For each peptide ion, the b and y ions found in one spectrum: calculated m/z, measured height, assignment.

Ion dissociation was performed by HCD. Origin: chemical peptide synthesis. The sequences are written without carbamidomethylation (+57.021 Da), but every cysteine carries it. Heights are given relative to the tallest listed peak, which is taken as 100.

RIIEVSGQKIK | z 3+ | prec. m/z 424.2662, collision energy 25
BEGIN PEAKS
[147.113,8] [y1];
[256.663,8] [b4^2];
[270.192,6] [b2];
[287.190,6] [y5^2];
[330.706,31] [y6^2];
[349.713,6] [b6^2];
[380.240,14] [y7^2];
[383.277,25] [b3];
[388.292,6] [y3];
[512.319,100] [b4];
[516.350,6] [y4];
[562.843,11] [b10^2];
[573.372,31] [y5];
[611.388,33] [b5];
[660.404,56] [y6];
[698.420,3] [b6];
[759.472,6] [y7];
[883.500,3] [b8]
END PEAKS

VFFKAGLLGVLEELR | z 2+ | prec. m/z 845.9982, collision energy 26
BEGIN PEAKS
[175.119,7] [y1];
[247.144,33] [b2];
[288.203,13] [y2];
[394.213,21] [b3];
[417.246,8] [y3];
[522.307,17] [b4];
[546.288,11] [y4];
[593.345,42] [b5];
[649.396,50] [y12^2];
[650.366,10] [b6];
[659.372,20] [y5];
[722.930,73] [y13^2];
[758.441,12] [y6];
[763.450,27] [b7];
[796.464,20] [y14^2];
[815.462,92] [y7];
[876.534,41] [b8];
[928.546,60] [y8];
[933.556,8] [b9];
[1032.624,10] [b10];
[1041.630,16] [y9];
[1098.652,100] [y10];
[1145.708,6] [b11];
[1169.689,98] [y11];
[1274.751,5] [b12];
[1297.784,14] [y12];
[1403.793,5] [b13];
[1444.852,7] [y13];
[1516.877,2] [b14]
END PEAKS

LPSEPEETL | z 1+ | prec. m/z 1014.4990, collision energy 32
BEGIN PEAKS
[132.102,4] [y1];
[211.144,12] [b2];
[233.150,5] [y2];
[298.176,9] [b3];
[362.192,7] [y3];
[427.219,35] [b4];
[491.235,2] [y4];
[524.271,5] [b5];
[588.288,100] [y5];
[653.314,10] [b6];
[717.330,4] [y6];
[782.357,13] [b7];
[883.404,11] [b8];
[901.415,21] [y8]
END PEAKS

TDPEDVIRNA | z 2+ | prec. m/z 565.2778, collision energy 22
BEGIN PEAKS
[217.082,7] [b2];
[360.199,3] [y3];
[457.241,100] [y8^2];
[473.283,3] [y4];
[514.754,2] [y9^2];
[572.352,2] [y5];
[657.273,2] [b6];
[687.378,3] [y6];
[816.421,2] [y7];
[913.474,9] [y8];
[926.458,1] [b8]
END PEAKS

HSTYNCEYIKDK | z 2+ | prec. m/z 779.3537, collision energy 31
BEGIN PEAKS
[147.113,12] [y1];
[225.098,100] [b2];
[262.140,64] [y2];
[326.146,7] [b3];
[382.145,2] [b6^2];
[390.235,56] [y3];
[446.666,5] [b7^2];
[489.209,6] [b4];
[503.319,22] [y4];
[528.198,2] [b8^2];
[603.252,11] [b5];
[616.784,4] [y9^2];
[666.382,18] [y5];
[706.301,31] [b11^2];
[710.824,13] [y11^2];
[763.283,8] [b6];
[795.425,5] [y6];
[892.325,22] [b7];
[955.455,9] [y7];
[1055.389,35] [b8];
[1069.498,16] [y8];
[1168.473,34] [b9];
[1232.562,15] [y9];
[1296.568,6] [b10];
[1333.609,44] [y10];
[1411.595,3] [b11];
[1420.641,36] [y11]
END PEAKS